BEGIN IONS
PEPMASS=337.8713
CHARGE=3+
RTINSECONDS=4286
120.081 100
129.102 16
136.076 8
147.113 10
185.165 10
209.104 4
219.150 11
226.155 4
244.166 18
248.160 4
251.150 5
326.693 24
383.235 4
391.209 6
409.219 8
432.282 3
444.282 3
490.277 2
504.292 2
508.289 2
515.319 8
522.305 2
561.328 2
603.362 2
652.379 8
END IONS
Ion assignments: 120.081 imm(F), 129.102 y1-18, 147.113 y1, 209.104 internal-HA, 219.150 a2, 226.155 y2-18, 244.166 y2, 251.150 internal-IH, 326.693 y6(2+), 383.235 y7(2+), 409.219 internal-IHAS, 444.282 y4, 515.319 y5, 652.379 y6
Peptide call: FVIHASLPK [0.99]
Mods: none
Molecular formula: C49H78N12O11
Calculated monoisotopic mass: 1010.5913 Da
Mass error: +0.8 ppm
Share of listed intensity explained: 84%
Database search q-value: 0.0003
Taxon: Homo sapiens

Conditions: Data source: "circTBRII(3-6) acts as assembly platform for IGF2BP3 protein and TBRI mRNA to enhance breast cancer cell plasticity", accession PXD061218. The sample is from Homo sapiens. Proteins were proteolysed with trypsin. Recorded with HCD fragmentation (instrument: Orbitrap Exploris 480).